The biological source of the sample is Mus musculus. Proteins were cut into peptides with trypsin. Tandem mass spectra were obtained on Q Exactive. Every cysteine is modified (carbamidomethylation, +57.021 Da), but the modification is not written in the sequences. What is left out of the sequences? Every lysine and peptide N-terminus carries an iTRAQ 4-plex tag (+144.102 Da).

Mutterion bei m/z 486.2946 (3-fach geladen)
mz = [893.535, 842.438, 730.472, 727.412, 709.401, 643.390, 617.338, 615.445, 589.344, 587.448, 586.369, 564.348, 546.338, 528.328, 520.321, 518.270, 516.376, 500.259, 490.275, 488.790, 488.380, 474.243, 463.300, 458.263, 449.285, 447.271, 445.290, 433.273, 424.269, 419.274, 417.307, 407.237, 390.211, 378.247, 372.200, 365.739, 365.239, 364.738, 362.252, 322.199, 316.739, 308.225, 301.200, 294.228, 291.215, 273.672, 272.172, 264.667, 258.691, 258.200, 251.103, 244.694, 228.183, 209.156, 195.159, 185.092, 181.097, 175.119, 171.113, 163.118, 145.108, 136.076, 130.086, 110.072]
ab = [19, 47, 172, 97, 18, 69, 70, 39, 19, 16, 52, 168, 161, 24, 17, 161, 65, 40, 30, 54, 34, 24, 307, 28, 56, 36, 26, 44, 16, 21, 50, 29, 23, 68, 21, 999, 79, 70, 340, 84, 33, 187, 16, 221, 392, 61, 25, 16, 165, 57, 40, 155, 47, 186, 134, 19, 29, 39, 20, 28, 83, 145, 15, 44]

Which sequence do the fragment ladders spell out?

The precursor ion (m/z 486.2946, charge 3+) has a neutral mass of 1455.862 Da.

The y ladder begins at 19.018 (water plus a proton) and is read from the C-terminus:
y1 291.215: +272.197 = K(+144.10)
y2 362.252: +71.037 = A
y3 463.300: +101.048 = T
y4 564.348: +101.048 = T
y5 727.412: +163.064 = Y
y6 842.438: +115.026 = D
From the final y ion to the full peptide (MH+): 614.43 = a gap of unknown composition

Series: b; read from: N-terminus; start: a proton (1.007):
b1 417.307: +416.300 = K(+144.10) with the terminal +144.10
b2 516.376: +99.069 = V
b3 615.445: +99.069 = V
b4 730.472: +115.027 = D
b5 893.535: +163.063 = Y

The spectrum is assigned to KVVDYTTAK, calculated mass 1455.866 Da.

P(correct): 99%
Fragment ions: imm(Y) (136.076), intact tag (145.108), b_1++ (209.156), b_2++ (258.691), y_4-H2O++ (273.672), y_1 (291.215), b_3++ (308.225), y_2 (362.252), b_4++ (365.739), b_1 (417.307), y_3-H2O (445.290), b_5++ (447.271), y_3 (463.300), a_2 (488.380), b_6-H2O++ (488.790), b_2 (516.376), y_4-H2O (546.338), y_4 (564.348), a_3 (587.448), b_3 (615.445), y_5-H2O (709.401), y_5 (727.412), b_4 (730.472), y_6 (842.438), b_5 (893.535)